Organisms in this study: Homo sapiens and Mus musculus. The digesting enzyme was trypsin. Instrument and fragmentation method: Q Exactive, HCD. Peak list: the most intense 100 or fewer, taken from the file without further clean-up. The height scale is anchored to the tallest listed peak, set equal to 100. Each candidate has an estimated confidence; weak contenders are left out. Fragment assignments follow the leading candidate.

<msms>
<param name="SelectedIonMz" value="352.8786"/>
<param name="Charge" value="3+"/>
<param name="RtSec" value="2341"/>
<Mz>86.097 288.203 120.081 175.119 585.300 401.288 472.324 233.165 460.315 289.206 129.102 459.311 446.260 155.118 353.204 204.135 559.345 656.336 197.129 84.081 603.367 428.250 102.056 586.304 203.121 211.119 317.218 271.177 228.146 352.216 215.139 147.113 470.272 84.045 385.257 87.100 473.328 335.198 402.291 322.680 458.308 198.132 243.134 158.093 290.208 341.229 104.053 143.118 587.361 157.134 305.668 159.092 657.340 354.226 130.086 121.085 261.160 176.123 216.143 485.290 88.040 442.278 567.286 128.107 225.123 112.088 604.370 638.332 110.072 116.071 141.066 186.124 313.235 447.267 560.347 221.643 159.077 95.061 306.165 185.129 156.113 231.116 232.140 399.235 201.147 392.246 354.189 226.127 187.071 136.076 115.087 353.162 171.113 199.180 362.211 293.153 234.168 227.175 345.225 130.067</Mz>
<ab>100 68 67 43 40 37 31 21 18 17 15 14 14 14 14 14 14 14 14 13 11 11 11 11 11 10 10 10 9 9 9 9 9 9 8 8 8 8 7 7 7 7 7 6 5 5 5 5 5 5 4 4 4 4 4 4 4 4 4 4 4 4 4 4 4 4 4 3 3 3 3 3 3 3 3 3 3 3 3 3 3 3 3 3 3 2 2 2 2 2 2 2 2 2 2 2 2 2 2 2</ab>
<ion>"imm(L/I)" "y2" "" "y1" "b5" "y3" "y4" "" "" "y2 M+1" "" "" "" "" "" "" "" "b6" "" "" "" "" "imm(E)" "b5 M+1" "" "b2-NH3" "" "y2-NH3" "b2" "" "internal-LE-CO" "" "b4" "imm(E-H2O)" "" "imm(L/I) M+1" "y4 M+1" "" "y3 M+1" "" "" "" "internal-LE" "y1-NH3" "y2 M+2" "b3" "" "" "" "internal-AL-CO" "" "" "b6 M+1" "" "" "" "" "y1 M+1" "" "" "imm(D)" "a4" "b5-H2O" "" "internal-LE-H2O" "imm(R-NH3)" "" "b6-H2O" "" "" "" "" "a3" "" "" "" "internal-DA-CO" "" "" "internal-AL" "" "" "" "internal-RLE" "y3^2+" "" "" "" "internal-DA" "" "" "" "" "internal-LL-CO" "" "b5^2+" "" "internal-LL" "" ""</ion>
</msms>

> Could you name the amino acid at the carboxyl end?
The residue is arginine (R).

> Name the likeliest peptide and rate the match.
ARLEDALLR
Probability correct: 99%

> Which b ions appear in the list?
b2, b3, b4, b5 and b6.